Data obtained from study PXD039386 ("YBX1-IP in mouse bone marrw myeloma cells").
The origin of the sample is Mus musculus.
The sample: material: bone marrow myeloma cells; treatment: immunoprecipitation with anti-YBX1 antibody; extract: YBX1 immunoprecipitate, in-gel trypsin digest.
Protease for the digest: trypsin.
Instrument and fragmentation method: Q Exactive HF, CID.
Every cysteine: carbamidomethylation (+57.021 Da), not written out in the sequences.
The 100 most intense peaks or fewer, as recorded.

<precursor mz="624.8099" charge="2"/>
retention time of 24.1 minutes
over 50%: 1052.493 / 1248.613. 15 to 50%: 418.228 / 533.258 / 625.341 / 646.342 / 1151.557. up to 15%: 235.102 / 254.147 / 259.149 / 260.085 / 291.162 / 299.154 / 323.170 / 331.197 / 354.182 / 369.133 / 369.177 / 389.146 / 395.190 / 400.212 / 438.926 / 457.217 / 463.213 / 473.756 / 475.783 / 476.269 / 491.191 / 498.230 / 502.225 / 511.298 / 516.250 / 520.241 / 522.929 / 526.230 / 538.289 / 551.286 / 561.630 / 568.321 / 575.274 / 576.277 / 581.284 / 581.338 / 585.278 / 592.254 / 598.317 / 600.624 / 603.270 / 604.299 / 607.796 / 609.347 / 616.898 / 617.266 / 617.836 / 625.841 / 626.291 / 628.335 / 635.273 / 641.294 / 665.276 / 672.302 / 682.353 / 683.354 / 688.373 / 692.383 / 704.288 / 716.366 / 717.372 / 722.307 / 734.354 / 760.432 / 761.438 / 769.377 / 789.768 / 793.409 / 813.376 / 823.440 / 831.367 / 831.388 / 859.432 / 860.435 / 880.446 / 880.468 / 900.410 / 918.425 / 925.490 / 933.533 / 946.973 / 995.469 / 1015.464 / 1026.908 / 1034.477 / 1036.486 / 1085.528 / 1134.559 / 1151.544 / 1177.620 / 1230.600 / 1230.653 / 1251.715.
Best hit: PVGDSFLDSPSK (confidence 0.99)
Modifications: none | Chemical formula: C55H85N13O20 | Calculated mass: 1247.6034 Da | Share of listed intensity explained: 64% | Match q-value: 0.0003 | Source protein: Supervillin (Svil, Q8K4L3) | Neutral mass: 1247.605 Da | Peptide ends: one end was not made by the enzyme | Residues the ladder does not order: S11-K12
Ion assignments:
- b3, 254.147
- int. GDS, 260.085
- y3, 331.197
- b4, 369.177
- y4-H2O, 400.212
- y4, 418.228
- y9++, 498.230
- y5, 533.258
- b6-H2O, 585.278
- b6, 603.270
- y6-H2O, 628.335
- y6, 646.342
- b7, 716.366
- b7 isotope, 717.372
- y7, 793.409
- b8-H2O, 813.376
- b8, 831.388
- y8, 880.446
- b9-H2O, 900.410
- b9, 918.425
- y9, 995.469
- b10, 1015.464
- y10-H2O, 1034.477
- y10, 1052.493
- y11, 1151.557
- prec, 1248.613